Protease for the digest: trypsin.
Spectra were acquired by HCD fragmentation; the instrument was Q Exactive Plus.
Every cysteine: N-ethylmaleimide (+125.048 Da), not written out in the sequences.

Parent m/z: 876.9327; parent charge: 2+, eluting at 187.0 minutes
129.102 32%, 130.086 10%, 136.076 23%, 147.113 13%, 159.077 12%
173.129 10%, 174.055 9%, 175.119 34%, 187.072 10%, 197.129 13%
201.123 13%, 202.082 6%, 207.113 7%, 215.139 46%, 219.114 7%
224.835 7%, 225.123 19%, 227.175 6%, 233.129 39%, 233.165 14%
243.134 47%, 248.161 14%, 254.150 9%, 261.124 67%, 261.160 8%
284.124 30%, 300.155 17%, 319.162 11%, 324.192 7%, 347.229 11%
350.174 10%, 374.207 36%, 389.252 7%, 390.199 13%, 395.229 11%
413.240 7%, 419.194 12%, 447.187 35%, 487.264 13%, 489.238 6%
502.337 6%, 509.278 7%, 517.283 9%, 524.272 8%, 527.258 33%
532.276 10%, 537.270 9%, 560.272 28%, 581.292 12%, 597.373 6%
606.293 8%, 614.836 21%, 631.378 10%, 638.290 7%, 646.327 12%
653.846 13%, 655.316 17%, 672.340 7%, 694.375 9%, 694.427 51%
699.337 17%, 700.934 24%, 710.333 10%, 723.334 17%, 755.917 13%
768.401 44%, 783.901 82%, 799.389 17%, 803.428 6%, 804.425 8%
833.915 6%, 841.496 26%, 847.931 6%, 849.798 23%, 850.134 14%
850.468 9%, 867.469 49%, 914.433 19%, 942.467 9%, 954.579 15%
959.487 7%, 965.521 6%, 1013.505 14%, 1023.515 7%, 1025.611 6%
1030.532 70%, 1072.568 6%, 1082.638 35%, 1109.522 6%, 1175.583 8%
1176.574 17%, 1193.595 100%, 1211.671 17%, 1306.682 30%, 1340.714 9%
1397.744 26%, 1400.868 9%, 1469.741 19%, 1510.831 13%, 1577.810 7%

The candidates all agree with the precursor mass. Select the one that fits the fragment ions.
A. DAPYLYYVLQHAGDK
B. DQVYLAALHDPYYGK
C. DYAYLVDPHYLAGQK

DAPYLYYVLQHAGDK, labeled A. The b and y ion matches total 18 for A, 1 for B and 1 for C.

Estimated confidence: 0.99
Peak identities:
- 147.11: y1
- 319.16: y3
- 390.20: y4
- 527.26: y5
- 655.32: y6
- 768.40: y7
- 867.47: y8
- 1030.53: y9
- 1193.60: y10
- 1306.68: y11
- 653.85: y11^2
- 1469.74: y12
- 783.90: y13^2
- 187.07: b2
- 284.12: b3
- 447.19: b4
- 560.27: b5
- 723.33: b6
- 129.10: y1-H2O
- 130.09: y1-NH3
- 638.29: y6-NH3
- 1013.51: y9-NH3
- 1175.58: y10-H2O
- 1176.57: y10-NH3
- 159.08: a2
- 419.19: a4
- 532.28: a5
- 374.21: int PYL
- 537.27: int PYLY
- 136.08: imm. Y